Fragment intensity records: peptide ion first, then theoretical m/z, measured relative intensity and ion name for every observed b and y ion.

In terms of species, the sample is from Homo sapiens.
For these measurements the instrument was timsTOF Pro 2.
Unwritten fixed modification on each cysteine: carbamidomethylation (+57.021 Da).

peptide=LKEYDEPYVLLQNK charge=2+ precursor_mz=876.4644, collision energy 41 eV
• 261.156 → 63 "y2+"
• 502.298 → 100 "y4+"
• 615.382 → 68 "y5+"
• 649.319 → 36 "b5+"
• 714.451 → 22 "y6+"
• 778.362 → 35 "b6+"
• 875.415 → 81 "b7+"
• 877.514 → 13 "y7+"
• 974.567 → 79 "y8+"
• 1103.609 → 38 "y9+"
• 1218.636 → 35 "y10+"
• 1510.742 → 64 "y12+"

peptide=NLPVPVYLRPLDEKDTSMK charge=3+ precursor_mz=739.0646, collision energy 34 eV
• 581.260 → 100 "y5+"
• 709.355 → 22 "y6+"
• 838.398 → 59 "y7+"
• 896.469 → 55 "y15++"
• 946.003 → 47 "y16++"
• 994.530 → 59 "y17++"

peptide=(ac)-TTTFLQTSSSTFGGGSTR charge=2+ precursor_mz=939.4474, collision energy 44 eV
• 346.161 → 70 "b3+"
• 420.220 → 9 "y4+"
• 477.242 → 56 "y5+"
• 493.229 → 94 "b4+"
• 534.263 → 65 "y6+"
• 681.331 → 88 "y7+"
• 835.420 → 20 "b7+"
• 869.411 → 100 "y9+"
• 956.443 → 30 "y10+"
• 1043.475 → 66 "y11+"
• 1144.523 → 47 "y12+"
• 1272.582 → 51 "y13+"

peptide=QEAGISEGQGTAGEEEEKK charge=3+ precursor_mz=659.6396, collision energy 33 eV
• 404.250 → 54 "y3+"
• 460.222 → 74 "y8++"
• 510.746 → 61 "y9++"
• 533.293 → 34 "y4+"
• 539.257 → 100 "y10++"
• 603.286 → 100 "y11++"
• 631.797 → 76 "y12++"
• 715.326 → 63 "b7+"
• 739.834 → 90 "y14++"
• 791.378 → 35 "y6+"
• 796.376 → 85 "y15++"
• 848.400 → 44 "y7+"
• 860.405 → 33 "y17++"
• 900.406 → 32 "b9+"
• 919.437 → 81 "y8+"

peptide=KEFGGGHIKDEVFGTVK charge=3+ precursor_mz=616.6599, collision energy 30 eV
• 413.714 → 95 "b8++"
• 477.761 → 75 "b9++"
• 650.387 → 71 "y6+"
• 713.337 → 92 "b7+"
• 722.383 → 22 "y14++"
• 795.917 → 64 "y15++"
• 851.433 → 100 "b16++"
• 860.439 → 58 "y16++"
• 1022.552 → 64 "y9+"

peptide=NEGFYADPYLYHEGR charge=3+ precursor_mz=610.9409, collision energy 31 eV
• 301.114 → 65 "b3+"
• 361.183 → 70 "y3+"
• 448.183 → 43 "b4+"
• 498.242 → 38 "y4+"
• 517.756 → 74 "y8++"
• 575.270 → 52 "y9++"
• 610.788 → 54 "y10++"
• 611.246 → 39 "b5+"
• 661.305 → 40 "y5+"
• 692.320 → 59 "y11++"
• 774.389 → 80 "y6+"
• 794.365 → 52 "y13++"
• 797.310 → 35 "b7+"
• 937.453 → 41 "y7+"
• 1034.505 → 100 "y8+"
• 1149.532 → 43 "y9+"
• 1220.569 → 35 "y10+"

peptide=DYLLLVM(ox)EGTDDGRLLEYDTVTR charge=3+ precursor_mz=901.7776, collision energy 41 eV
• 279.098 → 37 "b2+"
• 392.182 → 65 "b3+"
• 476.283 → 29 "y4+"
• 505.266 → 88 "b4+"
• 591.310 → 18 "y5+"
• 618.350 → 54 "b5+"
• 717.418 → 21 "b6+"
• 719.370 → 24 "y12++"
• 754.373 → 19 "y6+"
• 776.884 → 41 "y13++"
• 854.417 → 56 "b15++"
• 855.918 → 40 "y15++"
• 864.454 → 45 "b7+"
• 883.416 → 34 "y7+"
• 920.440 → 51 "y16++"
• 993.496 → 19 "b8+"
• 993.957 → 40 "y17++"
• 1043.491 → 48 "y18++"
• 1057.012 → 35 "b18++"
• 1100.034 → 40 "y19++"
• 1156.576 → 100 "y20++"
• 1214.583 → 42 "b21++"

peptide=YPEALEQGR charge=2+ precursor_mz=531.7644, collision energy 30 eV
• 489.242 → 47 "y4+"
• 602.326 → 100 "y5+"
• 673.363 → 81 "y6+"
• 703.330 → 53 "b6+"
• 802.405 → 63 "y7+"
• 899.458 → 83 "y8+"

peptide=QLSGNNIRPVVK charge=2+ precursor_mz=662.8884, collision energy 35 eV
• 242.150 → 98 "b2+"
• 442.302 → 78 "y4+"
• 598.404 → 100 "y5+"
• 614.289 → 78 "b6+"
• 711.488 → 98 "y6+"
• 825.531 → 57 "y7+"
• 883.474 → 68 "b8+"
• 939.573 → 48 "y8+"
• 996.595 → 77 "y9+"
• 1079.596 → 65 "b10+"
• 1083.627 → 10 "y10+"

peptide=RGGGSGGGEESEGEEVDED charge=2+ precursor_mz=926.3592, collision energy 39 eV
• 378.114 → 66 "y3+"
• 415.205 → 64 "b5+"
• 606.225 → 48 "y5+"
• 792.289 → 100 "y7+"
• 844.354 → 34 "b10+"
• 1060.429 → 55 "b12+"
• 1246.493 → 35 "b14+"
• 1380.492 → 32 "y13+"

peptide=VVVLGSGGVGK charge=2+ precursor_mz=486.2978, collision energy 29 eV
• 199.144 → 37 "b2+"
• 298.213 → 44 "b3+"
• 303.203 → 20 "y3+"
• 360.224 → 35 "y4+"
• 417.246 → 35 "y5+"
• 504.278 → 25 "y6+"
• 561.299 → 90 "y7+"
• 669.393 → 35 "b8+"
• 674.383 → 100 "y8+"
• 773.452 → 75 "y9+"
• 872.520 → 25 "y10+"

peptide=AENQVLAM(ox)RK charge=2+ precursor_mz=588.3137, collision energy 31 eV
• 315.130 → 87 "b3+"
• 443.188 → 92 "b4+"
• 542.257 → 100 "b5+"
• 634.370 → 71 "y5+"
• 733.439 → 73 "y6+"
• 975.540 → 72 "y8+"